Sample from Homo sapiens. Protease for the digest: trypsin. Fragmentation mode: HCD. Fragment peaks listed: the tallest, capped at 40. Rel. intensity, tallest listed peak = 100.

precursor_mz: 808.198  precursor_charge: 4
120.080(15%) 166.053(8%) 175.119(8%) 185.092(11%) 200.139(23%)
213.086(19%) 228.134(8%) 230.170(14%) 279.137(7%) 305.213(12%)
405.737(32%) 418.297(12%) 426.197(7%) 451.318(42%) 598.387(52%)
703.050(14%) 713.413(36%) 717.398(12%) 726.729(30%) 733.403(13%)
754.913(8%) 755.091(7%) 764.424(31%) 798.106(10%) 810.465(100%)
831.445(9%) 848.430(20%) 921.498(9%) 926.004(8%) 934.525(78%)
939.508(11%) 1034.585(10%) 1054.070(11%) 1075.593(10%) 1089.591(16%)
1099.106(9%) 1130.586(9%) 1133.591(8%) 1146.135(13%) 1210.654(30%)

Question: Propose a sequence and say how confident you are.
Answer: {"(tmtpro)-IAEDDGK(tmtpro)PRPAFSNALEPDFK(tmtpro)": "confident"}

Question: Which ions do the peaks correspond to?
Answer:
mz,ion
810.465,y4
598.387,y2
451.318,y1
713.413,y3
405.737,y4 2+
764.424,b16 3+
1210.654,b17 2+
726.729,b15 3+
848.430,b5
213.086,internal PD
1089.591,b15 2+
120.080,F immonium
703.050,b14 3+
733.403,b4
1146.135,b16 2+
305.213,whole tag
418.297,b1
185.092,internal PD-CO
939.508,y5
1054.070,b14 2+
1034.585,y6-H2O
921.498,y5-H2O

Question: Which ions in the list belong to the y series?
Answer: y1, y2, y3, y4 and y5.

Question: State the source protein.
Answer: Dystroglycan 1 (DAG1, Q14118), residues 681 to 701.

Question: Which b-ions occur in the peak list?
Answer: b1, b4, b5, b14, b15, b16 and b17.

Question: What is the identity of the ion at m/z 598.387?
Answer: m/z 598.387 = y2; the last 2 residues (FK), charge 1+.